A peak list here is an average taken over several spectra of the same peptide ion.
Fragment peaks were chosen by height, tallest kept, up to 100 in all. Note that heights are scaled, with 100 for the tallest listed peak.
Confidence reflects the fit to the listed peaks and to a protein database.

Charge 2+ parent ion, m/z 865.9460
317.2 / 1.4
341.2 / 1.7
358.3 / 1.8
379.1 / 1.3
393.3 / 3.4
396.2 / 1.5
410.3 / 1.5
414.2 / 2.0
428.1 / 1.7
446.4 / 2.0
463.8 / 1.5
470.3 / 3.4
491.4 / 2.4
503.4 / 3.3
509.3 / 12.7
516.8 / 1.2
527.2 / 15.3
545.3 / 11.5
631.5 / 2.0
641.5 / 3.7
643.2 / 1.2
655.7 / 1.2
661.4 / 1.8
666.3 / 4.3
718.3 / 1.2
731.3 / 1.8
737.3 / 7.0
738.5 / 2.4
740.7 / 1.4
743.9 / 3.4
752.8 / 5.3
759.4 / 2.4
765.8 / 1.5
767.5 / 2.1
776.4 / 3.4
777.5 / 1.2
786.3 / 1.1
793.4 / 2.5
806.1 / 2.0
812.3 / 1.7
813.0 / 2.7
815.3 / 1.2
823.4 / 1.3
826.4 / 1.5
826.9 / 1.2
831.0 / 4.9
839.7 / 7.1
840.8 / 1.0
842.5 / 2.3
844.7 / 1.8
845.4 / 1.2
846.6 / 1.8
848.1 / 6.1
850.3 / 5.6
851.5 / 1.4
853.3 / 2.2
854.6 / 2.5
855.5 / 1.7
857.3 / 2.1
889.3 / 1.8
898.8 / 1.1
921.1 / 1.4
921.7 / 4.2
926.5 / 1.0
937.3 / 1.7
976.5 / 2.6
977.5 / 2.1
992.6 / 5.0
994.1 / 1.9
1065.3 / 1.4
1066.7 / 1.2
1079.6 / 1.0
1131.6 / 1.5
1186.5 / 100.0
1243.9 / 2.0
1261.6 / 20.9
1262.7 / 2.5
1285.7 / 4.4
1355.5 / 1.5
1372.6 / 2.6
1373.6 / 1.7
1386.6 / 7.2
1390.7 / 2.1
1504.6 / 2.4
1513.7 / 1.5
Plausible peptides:
1. SSGITVPISIDTYYSK 0.90
Modifications: none | Chemical formula: C78H123N17O27 | Protein: Folic acid synthesis protein fol1 (fol1, Q4LB35) | Residues: 536-551 | Species: Schizosaccharomyces pombe | Order not shown by the fragments: S1-I4, P7-I8, D11-K16
Annotation: b6-H2O (527.2), b6 (545.3), y6-NH3 (759.4), y6 (776.4), y6 13C (777.5), b9 (842.5), y8 (976.5), y10 (1186.5), y11 (1285.7), y12 (1386.6)

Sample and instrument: Sample organism: Schizosaccharomyces pombe. Fragmentation | CID. MS2 resolution: low (0.5 m/z tolerance).